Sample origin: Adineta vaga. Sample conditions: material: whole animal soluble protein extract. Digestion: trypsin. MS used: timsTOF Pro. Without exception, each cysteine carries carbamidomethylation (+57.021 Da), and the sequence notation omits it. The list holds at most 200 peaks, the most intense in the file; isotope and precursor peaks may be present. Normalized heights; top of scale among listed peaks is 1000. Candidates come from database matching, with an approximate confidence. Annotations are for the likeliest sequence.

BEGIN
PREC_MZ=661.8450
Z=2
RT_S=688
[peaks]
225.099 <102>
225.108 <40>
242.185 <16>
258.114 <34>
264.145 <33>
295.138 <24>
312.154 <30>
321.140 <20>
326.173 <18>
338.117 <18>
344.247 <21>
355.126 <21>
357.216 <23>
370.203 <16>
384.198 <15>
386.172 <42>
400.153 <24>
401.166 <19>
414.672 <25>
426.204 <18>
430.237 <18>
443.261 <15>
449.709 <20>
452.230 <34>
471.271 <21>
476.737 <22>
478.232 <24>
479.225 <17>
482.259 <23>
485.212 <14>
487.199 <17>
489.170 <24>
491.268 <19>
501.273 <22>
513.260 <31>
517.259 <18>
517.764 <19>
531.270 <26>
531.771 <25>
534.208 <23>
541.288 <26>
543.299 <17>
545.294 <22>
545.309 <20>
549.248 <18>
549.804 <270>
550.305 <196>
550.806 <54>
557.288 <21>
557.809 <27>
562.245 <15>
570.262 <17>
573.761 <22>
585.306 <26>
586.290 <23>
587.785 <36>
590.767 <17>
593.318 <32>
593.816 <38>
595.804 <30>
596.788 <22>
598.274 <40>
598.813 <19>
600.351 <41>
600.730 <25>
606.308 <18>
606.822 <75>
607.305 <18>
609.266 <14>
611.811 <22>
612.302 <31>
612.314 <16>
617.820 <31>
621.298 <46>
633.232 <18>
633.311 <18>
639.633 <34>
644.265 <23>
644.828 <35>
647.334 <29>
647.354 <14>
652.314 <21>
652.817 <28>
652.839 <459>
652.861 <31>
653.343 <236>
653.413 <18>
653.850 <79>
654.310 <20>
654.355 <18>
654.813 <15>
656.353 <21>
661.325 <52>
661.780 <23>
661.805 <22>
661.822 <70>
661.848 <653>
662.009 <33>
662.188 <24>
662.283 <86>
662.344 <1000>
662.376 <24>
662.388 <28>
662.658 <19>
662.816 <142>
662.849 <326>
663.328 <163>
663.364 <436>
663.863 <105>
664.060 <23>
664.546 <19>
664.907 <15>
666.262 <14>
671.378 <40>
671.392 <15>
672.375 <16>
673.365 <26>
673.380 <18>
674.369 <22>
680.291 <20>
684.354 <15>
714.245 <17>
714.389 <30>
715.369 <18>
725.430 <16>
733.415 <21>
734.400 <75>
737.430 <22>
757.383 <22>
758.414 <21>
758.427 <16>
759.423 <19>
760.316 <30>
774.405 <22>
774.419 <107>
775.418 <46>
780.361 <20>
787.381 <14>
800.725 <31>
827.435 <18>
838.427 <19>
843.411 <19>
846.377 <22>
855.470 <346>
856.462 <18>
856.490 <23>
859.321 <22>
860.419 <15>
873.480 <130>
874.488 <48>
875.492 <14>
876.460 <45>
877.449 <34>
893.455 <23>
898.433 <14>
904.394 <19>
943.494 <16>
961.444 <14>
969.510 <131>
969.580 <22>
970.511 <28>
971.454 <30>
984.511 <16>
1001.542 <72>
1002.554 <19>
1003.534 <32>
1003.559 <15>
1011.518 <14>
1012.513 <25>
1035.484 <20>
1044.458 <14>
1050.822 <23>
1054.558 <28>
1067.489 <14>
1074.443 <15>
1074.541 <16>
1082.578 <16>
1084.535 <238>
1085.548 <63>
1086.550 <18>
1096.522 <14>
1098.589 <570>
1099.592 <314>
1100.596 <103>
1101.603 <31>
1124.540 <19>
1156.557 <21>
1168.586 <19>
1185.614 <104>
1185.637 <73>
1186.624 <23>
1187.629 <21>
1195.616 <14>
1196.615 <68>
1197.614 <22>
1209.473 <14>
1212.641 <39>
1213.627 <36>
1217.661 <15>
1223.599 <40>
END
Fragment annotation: 225.099 (b2); 501.273 (y8++); 531.270 (b5-H2O); 541.288 (y9-NH3++); 545.309 (y4); 549.804 (y9++); 550.305 (y9++ M+1); 550.806 (y9++ M+2); 593.318 (y10++); 593.816 (y10++ M+1); 633.311 (b6-NH3); 652.839 (precursor-H2O++); 653.343 (precursor-H2O++ M+1); 653.850 (precursor-H2O++ M+2); 654.355 (precursor-H2O++ M+3); 661.848 (precursor++); 673.365 (y5); 674.369 (y5 M+1); 757.383 (y6-NH3); 774.405 (y6); 855.470 (y7-H2O); 856.462 (y7-NH3); 873.480 (y7); 874.488 (y7 M+1); 875.492 (y7 M+2); 984.511 (y8-NH3); 1001.542 (y8); 1002.554 (y8 M+1); 1003.559 (y8 M+2); 1035.484 (b9); 1098.589 (y9); 1099.592 (y9 M+1); 1100.596 (y9 M+2); 1101.603 (y9 M+3); 1168.586 (y10-NH3); 1185.614 (y10); 1186.624 (y10 M+1); 1187.629 (y10 M+2)
Call: HSPQVTQEQLR [very high, 99%]
Chemical formula: C55H91N19O19
Mass error: +1.2 ppm
Cleavages seen: 8 of 10
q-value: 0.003
Neutral mass: 1321.675 Da
Termini: one end was not made by the enzyme
Residues the ladder does not order: E8-Q9, L10-R11